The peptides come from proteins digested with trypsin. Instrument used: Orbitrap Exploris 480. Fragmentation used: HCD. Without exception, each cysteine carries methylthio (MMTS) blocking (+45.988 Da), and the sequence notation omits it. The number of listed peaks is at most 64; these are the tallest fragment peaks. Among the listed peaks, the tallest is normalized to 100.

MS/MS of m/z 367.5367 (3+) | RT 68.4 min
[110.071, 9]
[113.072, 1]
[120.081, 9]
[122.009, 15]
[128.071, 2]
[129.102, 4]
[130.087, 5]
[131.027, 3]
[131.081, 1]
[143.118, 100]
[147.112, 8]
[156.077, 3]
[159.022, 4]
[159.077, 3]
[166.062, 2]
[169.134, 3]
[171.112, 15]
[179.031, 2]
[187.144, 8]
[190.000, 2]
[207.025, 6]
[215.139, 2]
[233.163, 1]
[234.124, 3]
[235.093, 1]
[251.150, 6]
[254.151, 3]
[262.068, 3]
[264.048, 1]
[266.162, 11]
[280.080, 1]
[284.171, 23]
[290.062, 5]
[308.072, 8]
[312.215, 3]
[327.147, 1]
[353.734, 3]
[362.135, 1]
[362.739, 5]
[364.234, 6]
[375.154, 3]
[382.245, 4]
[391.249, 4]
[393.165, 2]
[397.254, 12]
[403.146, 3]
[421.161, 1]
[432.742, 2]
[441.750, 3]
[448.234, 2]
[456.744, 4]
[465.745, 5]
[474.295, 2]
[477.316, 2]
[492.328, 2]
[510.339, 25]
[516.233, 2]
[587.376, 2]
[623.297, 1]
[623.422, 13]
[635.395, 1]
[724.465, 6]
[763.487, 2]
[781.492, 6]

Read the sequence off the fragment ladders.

Taking the precursor at m/z 367.5367 with its charge of 3+, we get a neutral mass of 1099.588 Da.

From a start of water plus a proton (19.018), the y ions read from the C-terminal end:
y1 147.112: +128.094 = K
y2 284.171: +137.059 = H
y3 397.254: +113.083 = L/I
y4 510.339: +113.085 = L/I
y5 623.422: +113.083 = L/I
y6 724.465: +101.043 = T
y7 781.492: +57.027 = G
Delta (MH+ - last y): 319.10 = a gap (residues unknown)

Reading, N- to C-terminus: [319.10]GTLLLHK (unresolved stretches are given as masses). I and L are not distinguished.

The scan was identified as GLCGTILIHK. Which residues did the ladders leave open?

Gap 319.10 -> GLC[Methylthio] (319.102)
Total: 1099.588 Da calculated, 1099.588 Da from the precursor.

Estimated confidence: 0.99
Peak annotations: 147.112 y1 +K, 284.171 y2 +H, 397.254 y3 +I, 510.339 y4 +L, 623.422 y5 +I, 312.215 y5++, 724.465 y6 +T, 362.739 y6++, 781.492 y7 +G, 391.249 y7++, 465.745 y8++ +C, 171.112 b2 +GL, 129.102 y1-H2O, 130.087 y1-NH3, 266.162 y2-H2O, 492.328 y4-H2O, 353.734 y6-H2O++, 763.487 y7-H2O, 382.245 y7-H2O++, 456.744 y8-H2O++, 143.118 a2, 131.081 GT-CO internal, 159.077 GT internal, 179.031 CG-CO internal, 187.144 TI-CO internal, 207.025 CG internal, 215.139 TI internal, 251.150 IH internal, 290.062 CGT-H2O internal, 308.072 CGT internal, 364.234 LIH internal, 477.316 ILIH internal, 110.071 imm(H)